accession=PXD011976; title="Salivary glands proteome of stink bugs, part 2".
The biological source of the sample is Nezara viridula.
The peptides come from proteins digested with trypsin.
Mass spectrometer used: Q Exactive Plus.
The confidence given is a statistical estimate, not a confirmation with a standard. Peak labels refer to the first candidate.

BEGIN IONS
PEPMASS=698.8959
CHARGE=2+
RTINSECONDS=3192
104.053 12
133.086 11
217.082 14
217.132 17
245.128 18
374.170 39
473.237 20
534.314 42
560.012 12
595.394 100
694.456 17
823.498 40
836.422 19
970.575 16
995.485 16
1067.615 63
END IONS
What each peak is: 217.082 -> b2, 217.132 -> internal PF-28, 245.128 -> internal PF, 374.170 -> internal PFE, 473.237 -> internal DIPF, 534.314 -> y9^2, 595.394 -> y5, 694.456 -> y6, 823.498 -> y7, 970.575 -> y8, 1067.615 -> y9
Best match: TDIPFEVPLLPR
Confidence in the match: 0.99
Other candidates: none in contention
Modified residues: none | Molecular formula: C66H105N15O18 | Theoretical neutral mass: 1395.7762 Da | Precursor error: +0.7 ppm | Matched intensity: 85% | Cleavages seen: 6 of 11 | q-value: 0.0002 | Source protein: Vacuolar protein sorting-associated protein 26C (NEZAVI_LOCUS6374, A0A9P0H6I0) | Position in protein: 89-100 | Observed mass: 1395.777 Da | Stretches of unproven order: T1-D2, P8-R12